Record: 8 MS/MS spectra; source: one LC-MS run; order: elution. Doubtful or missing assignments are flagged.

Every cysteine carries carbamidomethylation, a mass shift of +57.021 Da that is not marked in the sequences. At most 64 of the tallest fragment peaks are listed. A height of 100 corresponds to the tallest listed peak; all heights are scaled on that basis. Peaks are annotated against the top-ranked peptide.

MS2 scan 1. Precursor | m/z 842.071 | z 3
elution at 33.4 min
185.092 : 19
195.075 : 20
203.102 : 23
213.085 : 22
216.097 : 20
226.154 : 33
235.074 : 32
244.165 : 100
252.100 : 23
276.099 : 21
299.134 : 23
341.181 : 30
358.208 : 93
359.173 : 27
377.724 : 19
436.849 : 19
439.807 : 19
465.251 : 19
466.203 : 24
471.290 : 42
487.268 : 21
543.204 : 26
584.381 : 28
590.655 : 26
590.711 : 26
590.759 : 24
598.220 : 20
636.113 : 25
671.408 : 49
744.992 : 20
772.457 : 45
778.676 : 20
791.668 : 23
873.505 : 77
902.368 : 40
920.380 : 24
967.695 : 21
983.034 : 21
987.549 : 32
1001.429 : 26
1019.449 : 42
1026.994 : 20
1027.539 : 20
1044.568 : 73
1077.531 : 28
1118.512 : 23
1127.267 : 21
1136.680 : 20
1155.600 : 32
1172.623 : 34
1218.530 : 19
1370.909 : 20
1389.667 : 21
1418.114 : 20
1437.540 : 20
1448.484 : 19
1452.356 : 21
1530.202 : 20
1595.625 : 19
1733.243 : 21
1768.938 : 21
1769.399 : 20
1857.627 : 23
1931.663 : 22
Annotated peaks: y2 +PK at 244.165, y3 +N at 358.208, y4 +I at 471.290, y5 +I at 584.381, y6 +S at 671.408, y7 +T at 772.457, y8 +T at 873.505, y9 +N at 987.549, y10 +G at 1044.568, y11 +Q at 1172.623, b8 at 920.380, b9 +V at 1019.449, b10 +V at 1118.512, y2-H2O at 226.154, y3-NH3 at 341.181, y7-H2O^2 at 377.724, y10-NH3 at 1027.539, y11-NH3 at 1155.600, y13-NH3 at 1389.667, b2-H2O at 213.085, b5-H2O at 543.204, b8-H2O at 902.368, b9-H2O at 1001.429, a2 at 203.102, int SQ at 216.097, int SM[Oxidation] at 235.074, int M[Oxidation]Q at 276.099, int CVV at 359.173, int KCVV at 487.268
Top candidate: ETSQDAKCVVSM[Oxidation]QGNTTSIINPK
Estimated confidence: 99%
Modified residues: oxidation on M12
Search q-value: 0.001
Species: Homo sapiens
Order taken from the database: E1-C8, S11-M12, P22-K23

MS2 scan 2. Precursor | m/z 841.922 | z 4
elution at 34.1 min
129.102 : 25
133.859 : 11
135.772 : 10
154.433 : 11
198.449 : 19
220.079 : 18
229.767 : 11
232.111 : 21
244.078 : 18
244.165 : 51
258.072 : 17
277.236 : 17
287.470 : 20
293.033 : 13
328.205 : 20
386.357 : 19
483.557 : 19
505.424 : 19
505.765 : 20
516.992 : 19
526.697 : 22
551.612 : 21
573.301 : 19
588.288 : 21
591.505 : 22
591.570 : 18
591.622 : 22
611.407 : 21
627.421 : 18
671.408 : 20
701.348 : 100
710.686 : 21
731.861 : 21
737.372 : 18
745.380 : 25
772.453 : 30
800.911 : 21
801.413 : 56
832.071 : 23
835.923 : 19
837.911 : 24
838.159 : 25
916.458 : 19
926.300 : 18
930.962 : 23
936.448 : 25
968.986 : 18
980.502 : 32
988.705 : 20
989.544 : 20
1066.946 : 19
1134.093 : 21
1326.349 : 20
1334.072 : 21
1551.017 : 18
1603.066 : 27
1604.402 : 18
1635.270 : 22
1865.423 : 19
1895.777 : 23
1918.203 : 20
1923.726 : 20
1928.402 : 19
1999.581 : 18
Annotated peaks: y2 +PK at 244.165, y6 at 671.408, y7 +T at 772.453, b12^2 at 701.348, b14^2 +AK at 800.911, y1-H2O at 129.102
Top candidate: VRPFNARETSQDAKCVVSM[Oxidation]QGNTTSIINPK
Estimated confidence: 60%

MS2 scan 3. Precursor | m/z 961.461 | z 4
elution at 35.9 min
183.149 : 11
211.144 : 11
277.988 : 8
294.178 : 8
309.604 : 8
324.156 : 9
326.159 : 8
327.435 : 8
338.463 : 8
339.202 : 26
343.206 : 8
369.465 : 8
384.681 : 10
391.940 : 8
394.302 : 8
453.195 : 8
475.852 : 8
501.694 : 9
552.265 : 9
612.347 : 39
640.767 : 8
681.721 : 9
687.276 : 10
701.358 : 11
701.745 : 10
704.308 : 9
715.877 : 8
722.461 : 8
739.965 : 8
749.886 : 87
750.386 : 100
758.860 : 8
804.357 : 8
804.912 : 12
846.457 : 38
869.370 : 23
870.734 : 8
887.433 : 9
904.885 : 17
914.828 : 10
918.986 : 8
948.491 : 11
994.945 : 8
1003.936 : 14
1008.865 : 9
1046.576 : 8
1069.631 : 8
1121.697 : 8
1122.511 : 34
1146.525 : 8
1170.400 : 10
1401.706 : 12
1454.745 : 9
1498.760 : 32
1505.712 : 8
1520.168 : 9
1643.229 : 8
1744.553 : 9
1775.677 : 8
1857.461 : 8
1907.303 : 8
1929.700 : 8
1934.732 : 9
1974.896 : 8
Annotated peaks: y3 +PAR at 343.206, y6 +PAT at 612.347, y8 +PH at 846.457, y10 +VT at 1046.576, y13 +PEE at 1401.706, y13^2 at 701.358, y14 +P at 1498.760, y14^2 at 749.886, y17^2 +PLQ at 918.986, b9 at 1122.511, b12^2 +PGM at 704.308, b16^2 at 869.370, b17^2 +A at 904.885, b19^2 +PT at 1003.936, y15-H2O^2 at 804.912, b19-H2O^2 at 994.945, int PL-CO at 183.149, int PL at 211.144, int PPE at 324.156, int PLQ at 339.202, int PPEE at 453.195, int PPEEV at 552.265, y14^2 M+1 at 750.386
Top candidate: SNPQHRESWPGMGSGEAPTPLQPPEEVTPHPATPAR
Estimated confidence: 90%
Modified residues: none
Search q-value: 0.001
Species: Homo sapiens
Order taken from the database: S1-W9, P10-M12, G13-E16, P18-T19, P20-Q22, P24-E26, V27-T28, P29-H30, P31-T33, P34-R36

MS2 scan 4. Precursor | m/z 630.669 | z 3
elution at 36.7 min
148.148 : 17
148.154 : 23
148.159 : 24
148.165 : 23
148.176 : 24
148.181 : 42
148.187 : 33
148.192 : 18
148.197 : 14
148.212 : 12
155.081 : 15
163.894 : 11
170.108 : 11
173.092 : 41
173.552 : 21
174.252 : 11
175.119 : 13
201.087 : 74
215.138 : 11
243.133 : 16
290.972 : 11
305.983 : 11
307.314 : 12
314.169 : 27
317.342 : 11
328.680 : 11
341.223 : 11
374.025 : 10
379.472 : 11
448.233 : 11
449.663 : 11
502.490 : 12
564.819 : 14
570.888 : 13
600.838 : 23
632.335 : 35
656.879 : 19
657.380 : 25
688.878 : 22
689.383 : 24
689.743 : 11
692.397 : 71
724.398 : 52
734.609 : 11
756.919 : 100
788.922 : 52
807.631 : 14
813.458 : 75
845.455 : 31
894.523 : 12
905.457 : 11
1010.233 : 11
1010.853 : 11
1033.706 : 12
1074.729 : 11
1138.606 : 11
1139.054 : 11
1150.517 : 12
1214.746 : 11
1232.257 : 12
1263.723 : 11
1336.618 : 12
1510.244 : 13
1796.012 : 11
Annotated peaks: y1 +R at 175.119, y3 +LC at 448.233, y10^2 at 632.335, y11^2 +L at 688.878, y12^2 +A at 724.398, y13^2 +E at 788.922, y14^2 +I at 845.455, b2 +AE at 201.087, b3 +I at 314.169, y11-CH4SO^2 at 656.879, y12-CH4SO^2 at 692.397, y13-CH4SO^2 at 756.919, y14-CH4SO^2 at 813.458, a2 at 173.092, y11-CH4SO^2 M+1 at 657.380, y11^2 M+1 at 689.383
Top candidate: AEIEALAALKM[Oxidation]RELCR
Estimated confidence: 90%
Modified residues: oxidation on M11
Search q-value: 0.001
Species: Homo sapiens
Order taken from the database: A1-E2, A7-E13, L14-C15

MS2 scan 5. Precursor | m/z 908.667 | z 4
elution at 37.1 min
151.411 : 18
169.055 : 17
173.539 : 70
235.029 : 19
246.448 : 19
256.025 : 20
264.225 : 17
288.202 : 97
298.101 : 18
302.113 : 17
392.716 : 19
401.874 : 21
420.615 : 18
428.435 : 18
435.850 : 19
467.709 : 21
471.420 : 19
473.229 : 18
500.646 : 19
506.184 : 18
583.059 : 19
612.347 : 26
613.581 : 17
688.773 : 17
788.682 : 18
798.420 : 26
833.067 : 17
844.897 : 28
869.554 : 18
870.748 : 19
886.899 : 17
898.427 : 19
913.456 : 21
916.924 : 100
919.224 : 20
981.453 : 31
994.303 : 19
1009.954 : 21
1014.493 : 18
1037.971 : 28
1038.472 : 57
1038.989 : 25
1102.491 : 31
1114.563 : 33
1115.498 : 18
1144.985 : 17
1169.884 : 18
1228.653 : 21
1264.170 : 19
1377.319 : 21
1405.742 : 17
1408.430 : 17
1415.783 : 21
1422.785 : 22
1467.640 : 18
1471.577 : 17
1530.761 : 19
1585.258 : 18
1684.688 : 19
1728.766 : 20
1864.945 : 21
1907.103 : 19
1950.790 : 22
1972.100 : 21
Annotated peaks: y2 +LR at 288.202, y17^2 at 844.897, y19^2 +GS at 916.924, y23^2 at 1037.971, y24^2 +E at 1102.491, b6 at 612.347, b7 +W at 798.420, b8 +D at 913.456, b9 +T at 1014.493, b17 at 1728.766, b35^3 at 1115.498, y23^2 M+1 at 1038.472
Top candidate: AVARDVWDTVGEEEGGGAGSGGGSEEGARGAEVEDLR
Estimated confidence: 90%
Modified residues: none
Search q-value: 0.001
Species: Homo sapiens
Order taken from the database: A1-V6, V10-E13, G19-S20, G21-D35, L36-R37

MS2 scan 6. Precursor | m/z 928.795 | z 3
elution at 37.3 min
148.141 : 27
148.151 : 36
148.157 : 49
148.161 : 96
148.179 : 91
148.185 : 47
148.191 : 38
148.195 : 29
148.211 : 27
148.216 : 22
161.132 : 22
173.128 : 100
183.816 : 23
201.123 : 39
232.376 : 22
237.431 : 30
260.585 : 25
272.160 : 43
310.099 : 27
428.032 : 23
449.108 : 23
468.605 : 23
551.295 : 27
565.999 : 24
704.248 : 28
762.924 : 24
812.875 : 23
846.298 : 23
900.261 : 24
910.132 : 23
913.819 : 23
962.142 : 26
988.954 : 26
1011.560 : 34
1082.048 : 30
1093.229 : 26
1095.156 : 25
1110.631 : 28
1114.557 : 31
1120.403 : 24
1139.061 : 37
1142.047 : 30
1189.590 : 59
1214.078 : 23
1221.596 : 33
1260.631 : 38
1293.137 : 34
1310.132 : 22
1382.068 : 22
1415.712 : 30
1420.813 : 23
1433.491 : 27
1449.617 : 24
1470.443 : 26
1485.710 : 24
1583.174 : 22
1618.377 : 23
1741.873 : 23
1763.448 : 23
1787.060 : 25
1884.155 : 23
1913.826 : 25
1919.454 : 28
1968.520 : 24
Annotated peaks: y4 at 551.295, y8 at 1011.560, y9 +V at 1110.631, y21^2 at 1221.596, b2 +TV at 201.123, b3 +A at 272.160, y21-CH4SO^2 at 1189.590, b14-NH3 at 1449.617, a2 at 173.128
Top candidate: TVAATNM[Oxidation]NETSSRSHAVFTIVFTQR
Estimated confidence: 90%
Modified residues: oxidation on M7
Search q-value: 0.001
Species: Homo sapiens
Order taken from the database: T1-V2, T5-A16, F18-V21, F22-R25

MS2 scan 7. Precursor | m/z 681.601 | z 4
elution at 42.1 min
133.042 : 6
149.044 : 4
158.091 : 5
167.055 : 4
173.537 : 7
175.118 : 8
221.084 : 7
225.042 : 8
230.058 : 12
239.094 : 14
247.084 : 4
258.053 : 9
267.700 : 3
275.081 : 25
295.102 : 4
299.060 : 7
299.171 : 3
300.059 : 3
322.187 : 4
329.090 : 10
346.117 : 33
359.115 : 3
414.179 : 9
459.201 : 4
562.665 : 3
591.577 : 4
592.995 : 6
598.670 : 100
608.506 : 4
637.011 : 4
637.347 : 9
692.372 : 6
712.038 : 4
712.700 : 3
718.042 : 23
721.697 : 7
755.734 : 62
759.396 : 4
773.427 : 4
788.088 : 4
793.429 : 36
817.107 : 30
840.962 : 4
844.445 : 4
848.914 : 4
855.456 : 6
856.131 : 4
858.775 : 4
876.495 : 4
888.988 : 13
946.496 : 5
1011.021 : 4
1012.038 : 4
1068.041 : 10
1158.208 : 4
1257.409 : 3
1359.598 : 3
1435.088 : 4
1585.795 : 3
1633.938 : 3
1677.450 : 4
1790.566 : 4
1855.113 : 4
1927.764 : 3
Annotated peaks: y1 +R at 175.118, y7 at 844.445, y15^3 at 598.670, y16^3 +D at 637.011, y18^3 +NE at 718.042, y19^3 +I at 755.734, y20^3 +I at 793.429, y21^3 +A at 817.107, b2 +CN at 275.081, b3 +A at 346.117, b4 +I at 459.201, y1-NH3 at 158.091, y15-NH3^2 at 888.988, y16-NH3^2 at 946.496, y17-NH3^2 at 1011.021, y18-NH3^2 at 1068.041, b2-NH3 at 258.053, b3-NH3 at 329.090, a1 at 133.042, a2 at 247.084, int NAI at 299.171, y16^3 M+1 at 637.347
Top candidate: CNAIINEDPNARLIRELQEEVAR
Estimated confidence: 90%
Modified residues: only the fixed ones
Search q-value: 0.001
Species: Homo sapiens
Order taken from the database: C1-N2, N6-E7, P9-E16, L17-A22

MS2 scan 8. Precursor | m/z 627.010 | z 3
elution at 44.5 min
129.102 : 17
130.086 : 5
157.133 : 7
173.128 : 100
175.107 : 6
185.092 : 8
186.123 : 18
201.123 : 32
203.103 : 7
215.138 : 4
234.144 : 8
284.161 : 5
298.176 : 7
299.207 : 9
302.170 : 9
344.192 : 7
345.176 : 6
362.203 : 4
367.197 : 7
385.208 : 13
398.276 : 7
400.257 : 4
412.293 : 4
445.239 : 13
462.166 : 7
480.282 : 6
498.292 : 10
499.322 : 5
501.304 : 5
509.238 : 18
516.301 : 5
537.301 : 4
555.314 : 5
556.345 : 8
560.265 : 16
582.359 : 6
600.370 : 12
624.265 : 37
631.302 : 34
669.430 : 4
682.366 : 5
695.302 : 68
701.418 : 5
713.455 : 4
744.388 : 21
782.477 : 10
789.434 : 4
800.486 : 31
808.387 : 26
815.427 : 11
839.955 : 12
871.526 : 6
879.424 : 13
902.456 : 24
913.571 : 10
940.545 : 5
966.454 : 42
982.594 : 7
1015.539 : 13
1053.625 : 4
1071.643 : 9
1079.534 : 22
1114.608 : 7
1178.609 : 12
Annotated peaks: y2 +SK at 234.144, y3 +Q at 362.203, y4 +M[Oxidation] at 509.238, y5 +D at 624.265, y6 +A at 695.302, y7 +L at 808.387, y8 +A at 879.424, y9 +S at 966.454, y10 +I at 1079.534, y11 +V at 1178.609, y13^2 +GK at 682.366, y15^2 +TL at 789.434, y16^2 +T at 839.955, b2 +SL at 201.123, b3 +T at 302.170, b5 +TL at 516.301, b7 +GK at 701.418, b8 +V at 800.486, b9 +I at 913.571, b11 +SA at 1071.643, y1-H2O at 129.102, y1-NH3 at 130.086, y3-H2O at 344.192, y3-NH3 at 345.176, y4-CH4SO at 445.239, y5-CH4SO at 560.265, y6-CH4SO at 631.302, y7-CH4SO at 744.388, y8-CH4SO at 815.427, y9-CH4SO at 902.456, y10-CH4SO at 1015.539, y11-CH4SO at 1114.608, b3-H2O at 284.161, b4-H2O at 385.208, b5-H2O at 498.292, b6-H2O at 555.314, b8-H2O at 782.477, b10-H2O at 982.594, b11-H2O at 1053.625, a2 at 173.128, int TT-CO at 175.107, int TT-H2O at 185.092, int GK at 186.123, int TT at 203.103, int LT at 215.138, int LGK at 299.207, int LGKV at 398.276, int TLGK at 400.257, int ADM[Oxidation]Q at 462.166
Top candidate: SLTTLGKVISALADM[Oxidation]QSK
Estimated confidence: 99%
Modified residues: oxidation on M15
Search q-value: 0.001
Species: Homo sapiens
Order taken from the database: S1-L2, T4-L5, G6-K7, S17-K18

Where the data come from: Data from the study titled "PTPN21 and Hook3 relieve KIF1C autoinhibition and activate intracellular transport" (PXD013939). Sample from Homo sapiens. Crosslinking mass spectrometry of purified recombinant human KIF1C-GFP to probe intramolecular autoinhibitory contacts between motor domain and stalk. KIF1C was crosslinked alone at physiological salt, alone at high salt, or together with the PTPN21 FERM domain, using BS3 or EDC crosslinkers. Experimental condition: material: purified recombinant KIF1C-GFP; treatment: none (KIF1C alone); salt: 150 mM NaCl. The proteins were cleaved with trypsin. Measured on Orbitrap Fusion.